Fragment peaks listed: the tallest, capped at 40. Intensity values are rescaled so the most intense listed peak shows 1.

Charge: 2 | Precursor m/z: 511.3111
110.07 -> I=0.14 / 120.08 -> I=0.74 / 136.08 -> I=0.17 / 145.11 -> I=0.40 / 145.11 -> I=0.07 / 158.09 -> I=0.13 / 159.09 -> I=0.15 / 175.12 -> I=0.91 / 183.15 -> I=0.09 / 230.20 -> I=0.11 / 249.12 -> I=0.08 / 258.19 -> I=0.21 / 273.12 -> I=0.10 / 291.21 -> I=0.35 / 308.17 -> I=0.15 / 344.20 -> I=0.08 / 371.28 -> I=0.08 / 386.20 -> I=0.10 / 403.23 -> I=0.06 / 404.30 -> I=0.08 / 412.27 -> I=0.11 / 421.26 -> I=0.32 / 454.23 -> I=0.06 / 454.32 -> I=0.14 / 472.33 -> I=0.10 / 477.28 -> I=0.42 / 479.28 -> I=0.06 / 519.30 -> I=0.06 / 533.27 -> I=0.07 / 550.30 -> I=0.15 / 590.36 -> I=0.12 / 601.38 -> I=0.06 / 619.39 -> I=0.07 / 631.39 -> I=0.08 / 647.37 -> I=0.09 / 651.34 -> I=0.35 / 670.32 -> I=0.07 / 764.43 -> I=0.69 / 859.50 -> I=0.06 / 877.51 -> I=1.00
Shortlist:
* (+144.10)-LLTFLDR (confidence 99%)
Modified residues: an iTRAQ 4-plex tag on the N-terminus
Precursor mass error: -1.3 ppm
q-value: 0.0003
Protein's organism: Mus musculus
Neutral mass: 1020.608 Da
Order not fixed by the main ion series: L5-D6
Peak annotations:
mz,ion
120.08,imm(F)
145.11,intact tag
158.09,y1-NH3
175.12,y1
230.20,a1
249.12,TF internal
258.19,b1
273.12,y2-NH3
371.28,b2
386.20,y3-NH3
403.23,y3
454.32,b3-H2O
472.33,b3
533.27,y4-NH3
550.30,y4
601.38,b4-H2O
619.39,b4
651.34,y5
764.43,y6

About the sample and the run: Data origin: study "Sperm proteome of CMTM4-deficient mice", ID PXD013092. Biological source: Mus musculus. Proteolysis was carried out with trypsin. Instrument = Q Exactive.